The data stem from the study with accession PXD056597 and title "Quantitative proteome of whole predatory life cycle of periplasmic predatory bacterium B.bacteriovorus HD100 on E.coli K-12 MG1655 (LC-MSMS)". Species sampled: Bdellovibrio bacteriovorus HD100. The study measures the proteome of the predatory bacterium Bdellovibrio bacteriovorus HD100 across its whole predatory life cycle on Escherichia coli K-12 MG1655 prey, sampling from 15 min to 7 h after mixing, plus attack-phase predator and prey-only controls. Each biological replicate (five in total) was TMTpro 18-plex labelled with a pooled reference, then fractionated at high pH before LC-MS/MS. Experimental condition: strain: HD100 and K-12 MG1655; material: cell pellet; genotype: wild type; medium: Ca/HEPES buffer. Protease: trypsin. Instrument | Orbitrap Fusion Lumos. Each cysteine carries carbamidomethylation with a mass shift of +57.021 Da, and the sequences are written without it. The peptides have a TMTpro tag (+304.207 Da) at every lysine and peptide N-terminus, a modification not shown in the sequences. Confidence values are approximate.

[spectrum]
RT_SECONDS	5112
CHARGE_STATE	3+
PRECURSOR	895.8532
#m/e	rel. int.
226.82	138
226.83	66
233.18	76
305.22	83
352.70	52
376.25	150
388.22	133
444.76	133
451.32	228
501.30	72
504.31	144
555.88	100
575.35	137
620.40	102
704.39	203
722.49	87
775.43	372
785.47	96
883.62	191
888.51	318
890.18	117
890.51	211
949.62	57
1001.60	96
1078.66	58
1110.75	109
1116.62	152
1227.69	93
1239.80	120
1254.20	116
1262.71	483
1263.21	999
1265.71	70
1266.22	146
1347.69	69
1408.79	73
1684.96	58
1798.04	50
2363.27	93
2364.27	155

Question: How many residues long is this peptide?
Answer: 16 amino acid residues.

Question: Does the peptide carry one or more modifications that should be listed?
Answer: No, there is none to report.

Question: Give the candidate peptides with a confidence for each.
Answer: AQAEAILDCAVENIKK
Assignment confidence: confident, 99%

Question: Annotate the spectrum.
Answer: 305.22 -> whole tag; 376.25 -> b1; 451.32 -> y1; 504.31 -> b2; 555.88 -> y4^2+; 575.35 -> b3; 620.40 -> y5^2+; 704.39 -> b4; 775.43 -> b5; 785.47 -> y8^2+; 883.62 -> y2; 888.51 -> b6; 890.18 -> p-NH3^3+; 890.51 -> y10-H2O^2+; 1001.60 -> b7; 1110.75 -> y4; 1116.62 -> b8; 1239.80 -> y5; 1347.69 -> b10; 1684.96 -> y9; 1798.04 -> y10